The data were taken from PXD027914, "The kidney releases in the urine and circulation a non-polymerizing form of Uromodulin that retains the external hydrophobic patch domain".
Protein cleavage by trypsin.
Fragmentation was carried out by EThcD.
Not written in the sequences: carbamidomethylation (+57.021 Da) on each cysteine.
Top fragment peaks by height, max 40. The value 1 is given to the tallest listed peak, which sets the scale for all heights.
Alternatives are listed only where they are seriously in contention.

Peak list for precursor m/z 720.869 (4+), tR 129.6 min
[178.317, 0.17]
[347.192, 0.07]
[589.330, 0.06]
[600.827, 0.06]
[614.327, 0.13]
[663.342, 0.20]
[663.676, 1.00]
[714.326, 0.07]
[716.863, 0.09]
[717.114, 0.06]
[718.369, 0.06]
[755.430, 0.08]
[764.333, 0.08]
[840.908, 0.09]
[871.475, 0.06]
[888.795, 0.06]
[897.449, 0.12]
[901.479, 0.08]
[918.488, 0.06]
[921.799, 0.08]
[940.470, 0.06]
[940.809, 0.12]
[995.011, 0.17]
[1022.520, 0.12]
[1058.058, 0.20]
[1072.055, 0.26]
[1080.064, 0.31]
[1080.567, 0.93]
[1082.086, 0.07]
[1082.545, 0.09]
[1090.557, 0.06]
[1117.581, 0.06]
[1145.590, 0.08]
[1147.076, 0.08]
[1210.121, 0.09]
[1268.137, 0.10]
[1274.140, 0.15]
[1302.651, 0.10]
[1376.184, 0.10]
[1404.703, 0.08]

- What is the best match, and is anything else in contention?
  TDINKESISVLNDLIETSKDGQEGFK
Confidence: 0.99

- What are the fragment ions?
  y15(2+) (840.908); y16(2+) (897.449); y20(2+) (1090.557); y24(3+) (888.795); z7 (764.333); z20(2+) (1082.545); z21(2+) (1147.076); z23(2+) (1268.137); z25(3+) (921.799); b11(2+) (600.827); c3 (347.192); c5 (589.330); c6 (718.369); c8 (918.488); c21(2+) (1145.590); c23(2+) (1274.140); c24(2+) (1302.651); c25(2+) (1376.184); y22-H2O(2+) (1210.121)

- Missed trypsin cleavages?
  2, after K5 and K19.

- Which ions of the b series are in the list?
  b11.

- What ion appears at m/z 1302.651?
  The signal at m/z 1302.651 is annotated c24(2+): the first 24 residues (TDINKESISVLNDLIETSKDGQEG), charge 2+.